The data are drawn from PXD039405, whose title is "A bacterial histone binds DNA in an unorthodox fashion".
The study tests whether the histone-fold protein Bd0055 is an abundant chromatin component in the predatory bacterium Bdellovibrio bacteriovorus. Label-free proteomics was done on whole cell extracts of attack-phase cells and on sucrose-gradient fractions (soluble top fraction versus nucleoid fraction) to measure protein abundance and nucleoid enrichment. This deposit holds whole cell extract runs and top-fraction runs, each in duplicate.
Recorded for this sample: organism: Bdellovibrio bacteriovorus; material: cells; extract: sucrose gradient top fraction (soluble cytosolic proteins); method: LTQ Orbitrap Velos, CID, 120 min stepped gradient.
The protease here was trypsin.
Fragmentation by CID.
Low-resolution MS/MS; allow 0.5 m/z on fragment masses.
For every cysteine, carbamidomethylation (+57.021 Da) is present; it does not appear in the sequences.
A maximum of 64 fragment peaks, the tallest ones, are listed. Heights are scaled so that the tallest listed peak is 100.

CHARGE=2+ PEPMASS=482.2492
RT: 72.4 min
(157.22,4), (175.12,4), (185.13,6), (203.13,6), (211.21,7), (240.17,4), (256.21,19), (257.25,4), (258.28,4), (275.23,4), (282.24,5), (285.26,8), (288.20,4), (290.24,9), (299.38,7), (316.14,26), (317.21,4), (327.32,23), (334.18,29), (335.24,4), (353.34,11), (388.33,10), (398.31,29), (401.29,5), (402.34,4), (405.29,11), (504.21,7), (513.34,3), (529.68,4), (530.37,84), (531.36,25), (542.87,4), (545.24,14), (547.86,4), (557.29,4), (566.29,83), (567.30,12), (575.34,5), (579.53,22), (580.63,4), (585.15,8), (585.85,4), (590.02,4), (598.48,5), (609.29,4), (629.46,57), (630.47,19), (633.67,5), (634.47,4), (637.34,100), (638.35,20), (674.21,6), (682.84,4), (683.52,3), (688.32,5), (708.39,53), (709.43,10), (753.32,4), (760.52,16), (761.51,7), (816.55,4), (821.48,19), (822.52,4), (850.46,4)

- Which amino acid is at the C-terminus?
  R (arginine).

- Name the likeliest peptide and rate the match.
  AALAAFEDR
Chance of being right: 0.99

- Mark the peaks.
  637.34	y5
566.29	y4
708.39	y6
398.31	b5
327.32	b4
638.35	y5+i
256.21	b3
821.48	y7
545.24	b6
567.30	y4+i
709.43	y6+i
290.24	y2
401.29	y3-18
175.12	y1
822.52	y7+i
157.22	y1-18